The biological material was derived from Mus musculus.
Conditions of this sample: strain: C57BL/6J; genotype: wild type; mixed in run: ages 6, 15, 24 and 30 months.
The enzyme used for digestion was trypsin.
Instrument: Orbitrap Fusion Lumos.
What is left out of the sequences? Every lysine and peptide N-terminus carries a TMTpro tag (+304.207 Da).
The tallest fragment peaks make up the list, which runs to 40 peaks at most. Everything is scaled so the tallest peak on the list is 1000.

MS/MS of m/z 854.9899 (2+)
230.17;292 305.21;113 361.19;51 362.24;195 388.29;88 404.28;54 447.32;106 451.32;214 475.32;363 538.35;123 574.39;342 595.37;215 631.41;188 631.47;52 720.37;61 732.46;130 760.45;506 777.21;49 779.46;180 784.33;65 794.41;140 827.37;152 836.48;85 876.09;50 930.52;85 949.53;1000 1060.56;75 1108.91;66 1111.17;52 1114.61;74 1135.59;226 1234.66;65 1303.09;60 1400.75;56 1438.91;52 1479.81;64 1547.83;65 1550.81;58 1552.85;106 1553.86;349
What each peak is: y1 +K (451.32) | y2 +S (538.35) | y3 +G (595.37) | y5 +P[Oxidation]A (779.46) | y6 +G (836.48) | y7 +P[Oxidation] (949.53) | y9 +GE (1135.59) | y10 +V (1234.66) | b1 +G (362.24) | b2 +L (475.32) | b3 +V (574.39) | b4 +G (631.41) | b5 +E (760.45) | b7 +P[Oxidation]G (930.52) | b9 +P[Oxidation]A (1114.61) | y8-H2O (1060.56) | a2 (447.32) | a5 (732.46) | tag ion (305.21)
Best candidate: GLVGEP[Oxidation]GP[Oxidation]AGSK
ID confidence: 75%
Lower-ranked matches: another sequence or form (confidence 25%)
Neutral mass: 1707.965 Da